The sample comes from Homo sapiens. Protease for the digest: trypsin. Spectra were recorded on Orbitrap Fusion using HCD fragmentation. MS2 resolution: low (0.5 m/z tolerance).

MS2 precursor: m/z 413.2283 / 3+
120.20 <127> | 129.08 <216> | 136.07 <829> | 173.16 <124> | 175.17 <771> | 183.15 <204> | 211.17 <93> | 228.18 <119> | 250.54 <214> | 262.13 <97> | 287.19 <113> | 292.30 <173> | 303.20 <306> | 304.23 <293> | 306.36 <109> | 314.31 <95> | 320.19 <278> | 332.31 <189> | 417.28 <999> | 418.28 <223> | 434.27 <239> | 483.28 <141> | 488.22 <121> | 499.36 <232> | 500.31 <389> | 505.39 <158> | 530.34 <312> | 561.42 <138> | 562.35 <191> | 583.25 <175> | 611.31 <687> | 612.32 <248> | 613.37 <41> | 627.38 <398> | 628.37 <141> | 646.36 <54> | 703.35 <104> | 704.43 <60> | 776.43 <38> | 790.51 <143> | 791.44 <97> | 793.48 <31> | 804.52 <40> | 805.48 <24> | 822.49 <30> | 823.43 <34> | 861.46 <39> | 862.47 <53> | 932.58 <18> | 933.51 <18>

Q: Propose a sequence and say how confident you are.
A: YRYQPLLER (prob. 0.99)

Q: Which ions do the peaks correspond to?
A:
136.07  imm Y
175.17  y1
287.19  y2-NH3
292.30  a2
303.20  b2-NH3
304.23  y2
306.36  b4++
314.31  y5++
320.19  b2
417.28  y3
418.28  y3 M+1
483.28  b3
530.34  y4
611.31  b4
612.32  b4 M+1
627.38  y5
628.37  y5 M+1
793.48  a6
804.52  b6-NH3
805.48  b6-NH3 M+1

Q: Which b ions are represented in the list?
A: b2, b3 and b4.

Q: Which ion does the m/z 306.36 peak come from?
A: m/z: 306.36 | Ion: b4++ | Description: the first 4 residues (YRYQ), charge 2+

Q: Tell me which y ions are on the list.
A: y1, y2, y3, y4 and y5.